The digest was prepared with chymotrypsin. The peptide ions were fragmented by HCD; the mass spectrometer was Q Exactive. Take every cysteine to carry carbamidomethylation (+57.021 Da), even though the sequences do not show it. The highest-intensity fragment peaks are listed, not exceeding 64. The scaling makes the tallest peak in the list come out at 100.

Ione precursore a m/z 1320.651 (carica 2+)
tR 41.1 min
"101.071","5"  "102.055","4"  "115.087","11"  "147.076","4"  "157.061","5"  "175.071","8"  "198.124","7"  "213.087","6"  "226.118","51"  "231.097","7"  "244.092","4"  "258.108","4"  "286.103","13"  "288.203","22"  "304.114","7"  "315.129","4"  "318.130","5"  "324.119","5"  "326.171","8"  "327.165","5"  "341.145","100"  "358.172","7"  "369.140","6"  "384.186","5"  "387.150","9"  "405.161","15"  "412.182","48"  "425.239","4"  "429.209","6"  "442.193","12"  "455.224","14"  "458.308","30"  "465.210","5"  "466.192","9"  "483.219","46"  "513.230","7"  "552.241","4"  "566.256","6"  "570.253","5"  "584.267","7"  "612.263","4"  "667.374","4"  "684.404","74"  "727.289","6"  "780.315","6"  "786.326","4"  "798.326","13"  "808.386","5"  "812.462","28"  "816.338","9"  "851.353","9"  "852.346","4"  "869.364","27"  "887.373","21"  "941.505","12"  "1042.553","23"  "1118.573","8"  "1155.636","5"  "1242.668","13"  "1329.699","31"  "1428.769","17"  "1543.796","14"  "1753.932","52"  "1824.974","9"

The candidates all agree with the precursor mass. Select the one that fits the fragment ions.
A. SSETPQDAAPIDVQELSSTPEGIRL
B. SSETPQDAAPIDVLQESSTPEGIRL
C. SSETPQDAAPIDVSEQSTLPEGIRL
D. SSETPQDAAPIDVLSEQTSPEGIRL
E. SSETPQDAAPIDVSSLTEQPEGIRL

E.

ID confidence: secure, 99%
Peak assignments: 288.203 is y2, 458.308 is y4, 684.404 is y6, 812.462 is y7, 941.505 is y8, 1042.553 is y9, 1155.636 is y10, 1242.668 is y11, 1329.699 is y12, 1428.769 is y13, 1543.796 is y14, 1753.932 is y16, 1824.974 is y17, 1118.573 is y21^2, 175.071 is b2, 304.114 is b3, 405.161 is b4, 816.338 is b8, 887.373 is b9, 667.374 is y6-NH3, 157.061 is b2-H2O, 286.103 is b3-H2O, 387.150 is b4-H2O, 612.263 is b6-H2O, 727.289 is b7-H2O, 798.326 is b8-H2O, 869.364 is b9-H2O, 147.076 is a2, 198.124 is internal PQ-CO, 213.087 is internal ET-H2O, 226.118 is internal PQ, 231.097 is internal ET, 244.092 is internal QD, 258.108 is internal EQ, 315.129 is internal QDA, 318.130 is internal SET, 326.171 is internal PID, 327.165 is internal TPQ, 341.145 is internal PQD, 412.182 is internal PQDA, 425.239 is internal PIDV, 442.193 is internal TPQD, 483.219 is internal PQDAA, 101.071 is imm. Q, 102.055 is imm. E